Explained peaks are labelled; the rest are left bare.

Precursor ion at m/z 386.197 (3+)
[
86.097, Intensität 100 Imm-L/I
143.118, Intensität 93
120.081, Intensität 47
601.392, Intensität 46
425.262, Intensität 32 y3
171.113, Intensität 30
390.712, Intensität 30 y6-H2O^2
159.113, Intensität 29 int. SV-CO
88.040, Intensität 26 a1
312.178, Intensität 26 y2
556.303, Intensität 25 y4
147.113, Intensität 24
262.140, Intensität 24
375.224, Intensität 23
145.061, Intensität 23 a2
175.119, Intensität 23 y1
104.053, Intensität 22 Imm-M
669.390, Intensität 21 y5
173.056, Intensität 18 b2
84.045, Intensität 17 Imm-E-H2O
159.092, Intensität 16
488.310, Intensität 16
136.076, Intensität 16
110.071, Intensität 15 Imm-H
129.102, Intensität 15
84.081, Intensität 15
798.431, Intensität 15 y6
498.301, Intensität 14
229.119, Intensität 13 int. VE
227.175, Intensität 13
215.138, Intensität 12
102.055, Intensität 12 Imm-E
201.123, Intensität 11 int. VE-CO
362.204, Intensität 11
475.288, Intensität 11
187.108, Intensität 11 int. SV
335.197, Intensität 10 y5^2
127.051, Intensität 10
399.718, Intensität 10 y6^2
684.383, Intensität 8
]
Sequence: DGSVELMLHR (confidence 99%)
Elemental formula: C48H81N15O16S; Calculated mass: 1155.5706 Da; Intensity explained: 52%; Bonds covered: 7 of 9; Protein match: Alpha-mannosidase (NEMVEDRAFT_v1g244860, A7SFA1); Position in protein: 782-791; Organism: Nematostella vectensis; Order not shown by the fragments: D1-G2, S3-V4

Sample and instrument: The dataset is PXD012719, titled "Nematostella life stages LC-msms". Source organism: Nematostella vectensis. Protease: trypsin. Fragmentation by HCD; spectra measured on Q Exactive.